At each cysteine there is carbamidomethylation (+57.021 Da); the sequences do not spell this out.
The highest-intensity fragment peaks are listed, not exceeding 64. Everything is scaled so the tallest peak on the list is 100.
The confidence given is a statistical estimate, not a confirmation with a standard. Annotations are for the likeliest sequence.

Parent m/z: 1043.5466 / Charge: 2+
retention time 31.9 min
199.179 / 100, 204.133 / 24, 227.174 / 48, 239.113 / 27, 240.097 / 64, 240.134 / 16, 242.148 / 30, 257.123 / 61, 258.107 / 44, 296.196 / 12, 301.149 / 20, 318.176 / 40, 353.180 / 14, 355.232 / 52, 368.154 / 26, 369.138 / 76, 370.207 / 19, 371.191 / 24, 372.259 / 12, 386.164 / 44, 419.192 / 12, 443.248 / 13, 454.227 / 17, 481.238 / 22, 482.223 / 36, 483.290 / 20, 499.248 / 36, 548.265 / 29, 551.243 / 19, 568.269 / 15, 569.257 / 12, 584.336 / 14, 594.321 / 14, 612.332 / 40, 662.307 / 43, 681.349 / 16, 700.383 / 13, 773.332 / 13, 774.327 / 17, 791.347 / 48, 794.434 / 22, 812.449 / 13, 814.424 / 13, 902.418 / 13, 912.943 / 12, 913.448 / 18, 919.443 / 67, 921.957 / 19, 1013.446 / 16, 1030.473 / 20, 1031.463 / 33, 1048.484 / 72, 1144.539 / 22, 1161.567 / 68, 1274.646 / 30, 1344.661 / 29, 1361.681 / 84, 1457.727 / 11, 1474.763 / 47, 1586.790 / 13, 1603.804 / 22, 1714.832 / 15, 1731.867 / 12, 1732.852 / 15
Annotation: a2 199.179; y12 1361.681; y9 1048.484; y10 1161.567; y8 919.443; int QE-H2O 240.097; int QQ 257.123; b3 355.232; b2 227.174; y7 791.347; y13 1474.763; int QQE 386.164; int QE 258.107; y6 662.307; y3 318.176; b5 612.332; int IQQE 499.248; y9-NH3 1031.463; y11 1274.646; int IQ 242.148; y5 548.265; y12-NH3 1344.661; int QQE-H2O 368.154; y2 204.133; int QEI 371.191; y14 1603.804; y10-NH3 1144.539; b7-H2O 794.434; y9-H2O 1030.473; y3-NH3 301.149; b4 483.290; int IQQ 370.207; y16-NH3²⁺ 921.957; y7-NH3 774.327; y12²⁺ 681.349; y15-NH3 1714.832; int QEI-H2O 353.180; b5-H2O 594.321; a5 584.336; y14-NH3 1586.790; y8-NH3 902.418; int EISL 443.248; b7 812.449; y7-H2O 773.332; y15 1731.867; y13-NH3 1457.727
Suggested sequence: IIQQEISLIEKENSE(me)NGK [good, 90%]
PTMs: methylation on E15 | Formula: C89H152N24O33 | Precursor error: -8.0 ppm | Matched intensity: 81% | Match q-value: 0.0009

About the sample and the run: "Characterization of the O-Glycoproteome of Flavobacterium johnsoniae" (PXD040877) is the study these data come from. Sample origin: Flavobacterium johnsoniae UW101. The sample: strain: UW101; material: soluble fraction; extract: SDS-PAGE gel bands, trypsin digest. Cleaved with trypsin. Instrument | Orbitrap Fusion Lumos.